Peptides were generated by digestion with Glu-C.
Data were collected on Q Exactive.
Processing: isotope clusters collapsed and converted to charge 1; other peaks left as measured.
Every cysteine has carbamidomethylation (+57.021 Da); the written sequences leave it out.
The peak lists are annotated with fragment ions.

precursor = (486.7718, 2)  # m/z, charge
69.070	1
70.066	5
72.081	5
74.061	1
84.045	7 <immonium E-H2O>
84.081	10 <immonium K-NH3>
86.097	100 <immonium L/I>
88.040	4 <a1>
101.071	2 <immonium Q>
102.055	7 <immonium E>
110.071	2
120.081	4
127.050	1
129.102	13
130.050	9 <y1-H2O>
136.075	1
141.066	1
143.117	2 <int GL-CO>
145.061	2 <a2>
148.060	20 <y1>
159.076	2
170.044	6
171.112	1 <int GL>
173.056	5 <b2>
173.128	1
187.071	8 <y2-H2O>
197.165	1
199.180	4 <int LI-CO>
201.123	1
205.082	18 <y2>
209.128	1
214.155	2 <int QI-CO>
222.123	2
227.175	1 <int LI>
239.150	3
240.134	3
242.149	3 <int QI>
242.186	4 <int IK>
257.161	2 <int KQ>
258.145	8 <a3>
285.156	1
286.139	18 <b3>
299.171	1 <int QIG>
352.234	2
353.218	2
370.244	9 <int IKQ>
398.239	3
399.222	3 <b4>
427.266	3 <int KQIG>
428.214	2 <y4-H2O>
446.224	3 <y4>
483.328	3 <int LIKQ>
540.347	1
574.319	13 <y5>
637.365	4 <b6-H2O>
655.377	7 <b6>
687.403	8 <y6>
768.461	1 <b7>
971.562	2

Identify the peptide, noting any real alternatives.
1. DGLIKQIGE	near certain

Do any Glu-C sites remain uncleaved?
Missed sites: 0.

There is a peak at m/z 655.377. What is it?
The peak at m/z 655.377 is the ion b6, which here means the first 6 residues (DGLIKQ), charge 1+.

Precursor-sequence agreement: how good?
The expected m/z is 486.7717, making the error +0.3 ppm.